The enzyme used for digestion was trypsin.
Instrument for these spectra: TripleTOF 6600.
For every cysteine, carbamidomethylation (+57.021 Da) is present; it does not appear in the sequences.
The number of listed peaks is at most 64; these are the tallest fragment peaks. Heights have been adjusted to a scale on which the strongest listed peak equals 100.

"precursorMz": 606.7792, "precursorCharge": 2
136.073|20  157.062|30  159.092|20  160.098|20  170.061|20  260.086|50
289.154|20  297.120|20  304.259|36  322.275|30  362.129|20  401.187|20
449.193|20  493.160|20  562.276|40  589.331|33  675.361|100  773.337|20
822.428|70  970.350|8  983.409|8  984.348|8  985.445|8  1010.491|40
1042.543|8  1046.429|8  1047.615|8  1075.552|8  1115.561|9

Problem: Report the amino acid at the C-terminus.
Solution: R (arginine).

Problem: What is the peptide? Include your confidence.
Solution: SDGMFLLCGGR
Est. probability: 0.99
Runners-up: -

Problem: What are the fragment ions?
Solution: 449.193 y4; 562.276 y5; 675.361 y6; 822.428 y7; 1010.491 y9; 260.086 b3

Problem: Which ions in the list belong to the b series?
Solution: b3.

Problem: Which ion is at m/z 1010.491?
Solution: The ion y9 gives the peak at m/z 1010.491; it corresponds to the last 9 residues (GMFLLCGGR), charge 1+.